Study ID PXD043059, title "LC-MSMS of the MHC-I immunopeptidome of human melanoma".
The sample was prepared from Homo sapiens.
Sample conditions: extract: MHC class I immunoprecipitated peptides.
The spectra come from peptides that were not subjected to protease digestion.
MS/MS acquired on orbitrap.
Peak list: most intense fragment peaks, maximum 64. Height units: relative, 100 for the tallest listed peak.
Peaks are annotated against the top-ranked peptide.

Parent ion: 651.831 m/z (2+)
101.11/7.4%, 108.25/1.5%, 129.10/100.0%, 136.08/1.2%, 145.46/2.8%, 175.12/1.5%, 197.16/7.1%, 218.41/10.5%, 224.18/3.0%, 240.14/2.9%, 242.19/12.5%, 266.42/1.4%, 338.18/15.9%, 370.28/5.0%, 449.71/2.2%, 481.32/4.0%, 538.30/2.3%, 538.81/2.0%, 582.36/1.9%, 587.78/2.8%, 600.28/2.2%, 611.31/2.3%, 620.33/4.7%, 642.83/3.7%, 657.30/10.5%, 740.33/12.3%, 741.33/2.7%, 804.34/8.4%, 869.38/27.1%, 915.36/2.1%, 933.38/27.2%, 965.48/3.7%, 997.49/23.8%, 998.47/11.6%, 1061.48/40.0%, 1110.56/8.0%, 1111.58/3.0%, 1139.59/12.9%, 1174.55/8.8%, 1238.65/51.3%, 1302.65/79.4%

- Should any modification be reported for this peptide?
  Yes. Modification(s): oxidation on M5.

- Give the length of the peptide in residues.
  It contains 10 residues.

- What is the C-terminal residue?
  Y (tyrosine).

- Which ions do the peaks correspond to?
  101.11 -> a1; 136.08 -> imm Y; 224.18 -> b2-H2O; 242.19 -> b2; 338.18 -> y2; 370.28 -> b3; 481.32 -> b4-H2O; 582.36 -> b5-CH4SO; 587.78 -> y9^2+; 600.28 -> y4; 642.83 -> p-H2O^2+; 657.30 -> y5; 740.33 -> y6-CH4SO; 804.34 -> y6; 869.38 -> y7-CH4SO; 915.36 -> y7-H2O; 933.38 -> y7; 965.48 -> b8; 1061.48 -> y8; 1110.56 -> y9-CH4SO; 1174.55 -> y9; 1302.65 -> p

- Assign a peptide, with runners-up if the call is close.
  {"KLKEM(ox)GFDRY": "99%"}